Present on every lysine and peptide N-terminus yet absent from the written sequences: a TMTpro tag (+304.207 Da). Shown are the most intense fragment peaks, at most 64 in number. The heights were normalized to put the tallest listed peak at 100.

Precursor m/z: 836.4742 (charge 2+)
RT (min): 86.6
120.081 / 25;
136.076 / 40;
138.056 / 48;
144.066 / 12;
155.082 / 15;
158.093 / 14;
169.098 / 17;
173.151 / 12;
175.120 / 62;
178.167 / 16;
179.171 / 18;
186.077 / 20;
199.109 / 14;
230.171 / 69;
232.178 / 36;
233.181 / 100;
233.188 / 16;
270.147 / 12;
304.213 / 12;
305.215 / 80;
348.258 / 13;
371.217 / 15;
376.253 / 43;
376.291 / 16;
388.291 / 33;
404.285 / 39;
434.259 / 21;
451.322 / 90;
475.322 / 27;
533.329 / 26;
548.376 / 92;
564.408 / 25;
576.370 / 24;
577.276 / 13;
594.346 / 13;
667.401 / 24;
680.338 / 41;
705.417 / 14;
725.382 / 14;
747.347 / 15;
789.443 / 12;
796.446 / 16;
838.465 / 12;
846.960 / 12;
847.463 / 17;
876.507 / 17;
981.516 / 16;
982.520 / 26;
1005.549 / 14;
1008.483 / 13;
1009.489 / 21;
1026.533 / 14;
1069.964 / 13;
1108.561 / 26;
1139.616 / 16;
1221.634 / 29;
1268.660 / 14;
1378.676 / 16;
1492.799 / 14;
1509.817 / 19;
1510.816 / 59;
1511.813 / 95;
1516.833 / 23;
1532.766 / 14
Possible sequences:
* VELTEESEK: 0.99
Mods: only the fixed ones | Theoretical neutral mass: 1670.9224 Da | Explained intensity: 22% | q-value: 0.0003 | Protein: FERM and PDZ domain-containing protein 1 (Frmpd1, A2AKB4) | Location: 447-455 | Protein's organism: Mus musculus | Neutral mass: 1670.934 Da | Order taken from the database: T4-E5, S7-E8
Annotated peaks: 305.215 is intact tag, 376.291 is a1+, 404.285 is b1+, 451.322 is y1+, 533.329 is b2+, 667.401 is y3+, 796.446 is y4+, 876.507 is b5+, 1005.549 is b6+, 1026.533 is y6+, 1139.616 is y7+, 1221.634 is b8+, 1268.660 is y8+

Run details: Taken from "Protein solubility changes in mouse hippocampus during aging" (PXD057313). The biological material was derived from Mus musculus. Sample details: run type: fraction series; material: hippocampus; fraction: 27. The digesting enzyme was trypsin. Tandem mass spectra were obtained on Orbitrap Exploris 480 by means of HCD fragmentation.